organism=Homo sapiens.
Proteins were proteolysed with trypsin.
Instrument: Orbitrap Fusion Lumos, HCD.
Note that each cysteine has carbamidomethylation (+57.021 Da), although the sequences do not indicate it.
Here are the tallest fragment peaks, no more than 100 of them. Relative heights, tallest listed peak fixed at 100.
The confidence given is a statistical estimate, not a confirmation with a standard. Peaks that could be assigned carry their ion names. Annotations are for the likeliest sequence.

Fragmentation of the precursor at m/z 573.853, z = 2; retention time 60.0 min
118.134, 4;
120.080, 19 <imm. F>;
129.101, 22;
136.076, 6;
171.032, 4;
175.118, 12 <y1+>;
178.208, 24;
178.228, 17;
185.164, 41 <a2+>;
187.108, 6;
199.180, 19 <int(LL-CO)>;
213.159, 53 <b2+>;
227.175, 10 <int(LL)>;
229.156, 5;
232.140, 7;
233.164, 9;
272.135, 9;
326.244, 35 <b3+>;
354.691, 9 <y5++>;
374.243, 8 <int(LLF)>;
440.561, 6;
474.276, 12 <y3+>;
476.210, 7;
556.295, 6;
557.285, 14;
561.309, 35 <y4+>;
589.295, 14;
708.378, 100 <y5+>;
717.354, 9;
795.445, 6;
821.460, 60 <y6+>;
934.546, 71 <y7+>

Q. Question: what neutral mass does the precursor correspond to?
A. In daltons, 1145.691, from (m/z − 1.00728) × 2.

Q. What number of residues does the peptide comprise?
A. Length: 9 residues.

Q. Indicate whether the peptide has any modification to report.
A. Affirmative: a diglycine remnant of ubiquitin on K8.

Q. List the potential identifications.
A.
* LVLLFSGK[+114.0429]R | 0.99

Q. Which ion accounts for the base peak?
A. That peak, m/z 708.378, is y5+: the last 5 residues (FSGKR), charge 1+.